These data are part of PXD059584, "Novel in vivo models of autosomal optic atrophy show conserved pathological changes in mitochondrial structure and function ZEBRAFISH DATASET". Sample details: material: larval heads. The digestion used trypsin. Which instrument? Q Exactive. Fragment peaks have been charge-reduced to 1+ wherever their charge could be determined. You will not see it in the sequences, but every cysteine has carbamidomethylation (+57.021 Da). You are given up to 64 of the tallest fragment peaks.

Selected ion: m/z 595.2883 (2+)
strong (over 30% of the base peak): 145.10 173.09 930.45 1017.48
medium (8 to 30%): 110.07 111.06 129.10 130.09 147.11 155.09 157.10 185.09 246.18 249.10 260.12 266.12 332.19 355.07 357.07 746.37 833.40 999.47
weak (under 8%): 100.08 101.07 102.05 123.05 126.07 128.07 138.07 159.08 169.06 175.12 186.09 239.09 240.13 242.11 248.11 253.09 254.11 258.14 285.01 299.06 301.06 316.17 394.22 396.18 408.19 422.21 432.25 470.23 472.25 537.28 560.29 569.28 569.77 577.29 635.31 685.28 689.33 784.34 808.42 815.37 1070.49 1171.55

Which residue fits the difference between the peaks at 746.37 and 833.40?
It works out to 87.03, which fits serine (S) (residue mass 87.03).

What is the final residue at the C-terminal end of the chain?
Lysine, i.e. K.

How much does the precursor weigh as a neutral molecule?
Multiplying (m/z − 1.00728) by 2 gives a neutral mass of 1188.562 Da.

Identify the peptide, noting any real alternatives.
1. TASPSGEQGEVK	high

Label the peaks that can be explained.
101.07 Q immonium, 102.05 E immonium, 129.10 y1-18, 130.09 y1-17, 145.10 a2, 147.11 y1, 157.10 int SP-28, 159.08 int AS, 173.09 b2, 185.09 int SP, 186.09 int QG, 242.11 b3-18, 246.18 y2, 260.12 b3, 408.19 y8-18^2+, 432.25 y4, 746.37 y7, 833.40 y8, 930.45 y9, 999.47 y10-18, 1017.48 y10

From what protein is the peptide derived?
Uncharacterized protein si:dkey-56m19.5 (si:dkey-56m19.5, A0ACD6B7M3), residues 65 to 76.

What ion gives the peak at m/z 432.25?
m/z 432.25 is labelled y4, which refers to the last 4 residues (GEVK), charge 1+.

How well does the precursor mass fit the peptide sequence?
The mass error is -0.2 ppm, as the calculated m/z is 595.2884.